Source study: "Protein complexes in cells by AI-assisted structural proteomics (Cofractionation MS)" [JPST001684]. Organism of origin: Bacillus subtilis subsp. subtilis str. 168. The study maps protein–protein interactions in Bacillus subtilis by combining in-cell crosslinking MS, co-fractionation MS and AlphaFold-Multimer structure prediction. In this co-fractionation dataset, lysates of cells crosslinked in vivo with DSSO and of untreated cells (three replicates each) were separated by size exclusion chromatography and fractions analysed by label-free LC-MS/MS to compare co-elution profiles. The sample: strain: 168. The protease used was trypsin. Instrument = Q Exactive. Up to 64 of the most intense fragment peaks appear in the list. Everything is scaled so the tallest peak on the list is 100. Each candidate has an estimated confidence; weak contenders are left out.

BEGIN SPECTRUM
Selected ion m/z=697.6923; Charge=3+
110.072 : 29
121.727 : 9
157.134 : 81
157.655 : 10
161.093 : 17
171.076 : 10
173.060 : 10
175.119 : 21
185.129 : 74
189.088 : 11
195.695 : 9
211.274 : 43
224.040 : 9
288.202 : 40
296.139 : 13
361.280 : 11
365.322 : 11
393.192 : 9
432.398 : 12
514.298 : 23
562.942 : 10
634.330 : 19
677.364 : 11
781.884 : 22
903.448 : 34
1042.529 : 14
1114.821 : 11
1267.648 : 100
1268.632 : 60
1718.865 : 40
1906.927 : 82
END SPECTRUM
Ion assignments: {"1267.648": "y10", "1906.927": "y17", "157.134": "a2", "185.129": "b2", "1718.865": "y15", "288.202": "y2", "903.448": "y16++", "110.072": "imm. H", "514.298": "y4", "781.884": "y13++", "175.119": "y1", "634.330": "y10++", "161.093": "int(TS-CO)", "1042.529": "y8", "189.088": "int(TS)", "677.364": "y5", "171.076": "int(TS-H2O)"}
Top hit: LATSGVSAHPQHEVYPEIR
Match confidence: firm
Mass error: +0.3 ppm; Explained intensity: 73%